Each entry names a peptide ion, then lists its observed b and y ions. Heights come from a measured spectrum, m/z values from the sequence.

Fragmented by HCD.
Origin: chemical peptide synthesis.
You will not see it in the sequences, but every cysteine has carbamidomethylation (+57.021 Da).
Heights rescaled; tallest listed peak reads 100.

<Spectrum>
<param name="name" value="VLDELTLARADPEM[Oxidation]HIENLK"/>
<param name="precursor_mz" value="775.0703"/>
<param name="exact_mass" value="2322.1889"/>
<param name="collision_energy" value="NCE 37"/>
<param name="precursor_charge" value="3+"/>
<mz>147.11 213.16 260.20 328.19 374.24 450.73 457.23 503.28 563.78 616.37 734.86 753.43 770.38 826.92 877.45 900.46 933.99 975.49 998.51 1056.03 1126.56 1197.65</mz>
<abundance>46 100 30 74 64 6 32 93 18 45 9 32 11 14 27 14 23 7 8 24 38 53</abundance>
<assignment>"y1" "b2" "y2" "b3" "y3" "y7^2" "b4" "y4" "y9^2" "y5" "y12^2" "y6" "y13^2" "y14^2" "y15^2" "y7" "y16^2" "b17^2" "y17^2" "y18^2" "y9" "b11"</assignment>
</Spectrum>

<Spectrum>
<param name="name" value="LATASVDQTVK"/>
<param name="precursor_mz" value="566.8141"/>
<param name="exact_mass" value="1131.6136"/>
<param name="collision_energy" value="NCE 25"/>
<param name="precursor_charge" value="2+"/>
<mz>147.11 185.13 286.18 474.75 510.27 590.31 689.38 776.41 847.45 948.50 1019.54</mz>
<abundance>48 57 25 32 100 20 32 75 40 62 12</abundance>
<assignment>"y1" "b2" "b3" "y9^2" "y10^2" "y5" "y6" "y7" "y8" "y9" "y10"</assignment>
</Spectrum>

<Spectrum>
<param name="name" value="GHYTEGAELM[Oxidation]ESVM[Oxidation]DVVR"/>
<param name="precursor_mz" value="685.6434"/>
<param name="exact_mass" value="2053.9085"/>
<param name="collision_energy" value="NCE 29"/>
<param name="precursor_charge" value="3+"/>
<mz>175.12 195.09 274.19 358.15 367.70 373.26 423.17 459.20 479.72 488.28 549.25 553.23 588.24 605.79 635.32 716.30 734.39 821.42 845.34 950.46 958.43 1097.50 1105.46</mz>
<abundance>20 33 11 21 9 16 12 8 7 20 22 11 16 15 51 33 40 65 100 66 50 28 7</abundance>
<assignment>"y1" "b2" "y2" "b3" "y6^2" "y3" "b8^2" "b4" "b9^2" "y4" "y9^2" "b10^2" "b5" "y10^2" "y5" "b7" "y6" "y7" "b8" "y8" "b9" "y9" "b10"</assignment>
</Spectrum>

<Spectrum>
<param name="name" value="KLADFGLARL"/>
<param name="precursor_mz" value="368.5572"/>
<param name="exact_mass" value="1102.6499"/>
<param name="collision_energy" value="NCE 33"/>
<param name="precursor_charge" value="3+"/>
<mz>132.10 236.67 242.19 288.20 313.22 359.24 428.25 472.32 529.35 575.32 632.34</mz>
<abundance>7 2 3 6 6 100 37 32 39 4 6</abundance>
<assignment>"y1" "y4^2" "b2" "y2" "b3" "y3" "b4" "y4" "y5" "b5" "b6"</assignment>
</Spectrum>

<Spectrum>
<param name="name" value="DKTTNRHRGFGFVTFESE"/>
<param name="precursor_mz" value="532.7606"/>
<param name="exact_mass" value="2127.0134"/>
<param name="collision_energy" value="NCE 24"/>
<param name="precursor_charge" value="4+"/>
<mz>148.06 235.09 244.13 506.26 533.78 539.95 588.97 631.98 660.99 709.36 758.89 809.42 882.95 947.47</mz>
<abundance>85 98 2 14 35 34 11 100 36 6 24 54 45 14</abundance>
<assignment>"y1" "y2" "b2" "b13^3" "b9^2" "b14^3" "b15^3" "b16^3" "b17^3" "b12^2" "b13^2" "b14^2" "b15^2" "b16^2"</assignment>
</Spectrum>

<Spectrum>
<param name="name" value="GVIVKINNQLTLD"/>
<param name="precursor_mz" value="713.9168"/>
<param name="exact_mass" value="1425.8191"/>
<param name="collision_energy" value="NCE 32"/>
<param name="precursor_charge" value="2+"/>
<mz>134.04 157.10 247.13 270.18 348.18 369.25 419.76 483.79 497.34 540.33 590.86 610.43 724.47 838.51 966.57 1058.58 1079.66 1157.65 1180.70 1270.74</mz>
<abundance>8 33 86 100 22 35 9 42 6 10 27 25 14 24 54 13 20 14 17 6</abundance>
<assignment>"y1" "b2" "y2" "b3" "y3" "b4" "b8^2" "b9^2" "b5" "b10^2" "b11^2" "b6" "b7" "b8" "b9" "y9" "b10" "y10" "b11" "y11"</assignment>
</Spectrum>